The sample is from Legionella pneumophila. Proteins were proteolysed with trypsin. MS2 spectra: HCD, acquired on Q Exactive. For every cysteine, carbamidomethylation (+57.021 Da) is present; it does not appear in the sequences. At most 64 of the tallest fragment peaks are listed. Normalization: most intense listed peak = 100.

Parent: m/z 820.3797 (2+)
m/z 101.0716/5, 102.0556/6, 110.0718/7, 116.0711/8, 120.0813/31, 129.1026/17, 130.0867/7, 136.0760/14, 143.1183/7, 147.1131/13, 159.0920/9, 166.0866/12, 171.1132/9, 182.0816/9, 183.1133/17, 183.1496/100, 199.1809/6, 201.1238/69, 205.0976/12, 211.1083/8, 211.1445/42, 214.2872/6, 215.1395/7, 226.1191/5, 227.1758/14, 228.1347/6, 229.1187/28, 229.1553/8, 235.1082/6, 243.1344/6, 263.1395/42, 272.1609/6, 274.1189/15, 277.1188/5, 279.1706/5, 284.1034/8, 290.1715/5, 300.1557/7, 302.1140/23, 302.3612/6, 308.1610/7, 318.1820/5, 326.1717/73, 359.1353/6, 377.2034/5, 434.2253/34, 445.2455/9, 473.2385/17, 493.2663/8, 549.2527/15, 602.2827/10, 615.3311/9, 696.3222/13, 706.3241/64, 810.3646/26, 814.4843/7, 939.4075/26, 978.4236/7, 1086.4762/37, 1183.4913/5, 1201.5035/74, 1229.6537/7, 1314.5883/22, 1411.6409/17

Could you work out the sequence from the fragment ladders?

Precursor record: m/z 820.3797 | charge 2+ | neutral mass 1638.745 Da.

In the y series, reading runs from the C-terminus and begins at water plus a proton (19.018):
y1 147.1131: +128.0953 = K
y2 290.1715: +143.0584 = E(+14.02)
y3 377.2034: +87.0319 = S
y4 434.2253: +57.0219 = G
y5 549.2527: +115.0274 = D
y6 696.3222: +147.0695 = F
y7 810.3646: +114.0424 = N
y8 939.4075: +129.0429 = E
y9 1086.4762: +147.0687 = F
y10 1201.5035: +115.0273 = D
y11 1314.5883: +113.0848 = L/I
y12 1411.6409: +97.0526 = P
From the end of the y ladder to the whole peptide (MH+): 228.11 = a gap (could be D + L/I, or E + V, or M + P, in either order)

Take a proton (1.007) as the start and read the b series from the N-terminus:
b2 229.1187: +228.1114 = a gap (could be D + L/I, or E + V, or M + P, in either order)
b3 326.1717: +97.0530 = P

The steps fix [228.1114 Da]PLDFENFDGSE(+14.02)K, where a mass stands for residues that they leave open. Each L may be isoleucine.

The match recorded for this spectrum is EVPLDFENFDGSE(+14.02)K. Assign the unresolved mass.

EV accounts for the 228.1114 gap (calc. 228.111).
The peptide's calculated mass is 1638.741 Da.

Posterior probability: 90%
Peak identities: 147.11 [y1] | 290.17 [y2] | 377.20 [y3] | 434.23 [y4] | 549.25 [y5] | 696.32 [y6] | 810.36 [y7] | 939.41 [y8] | 1086.48 [y9] | 1201.50 [y10] | 1314.59 [y11] | 1411.64 [y12] | 706.32 [y12^2] | 229.12 [b2] | 326.17 [b3] | 129.10 [y1-H2O] | 130.09 [y1-NH3] | 272.16 [y2-H2O] | 1183.49 [y10-H2O] | 211.11 [b2-H2O] | 308.16 [b3-H2O] | 102.06 [a1] | 201.12 [a2] | 183.15 [PL-CO internal] | 211.14 [PL internal] | 277.12 [FE internal] | 473.24 [PLDF internal] | 602.28 [PLDFE internal] | 120.08 [imm F]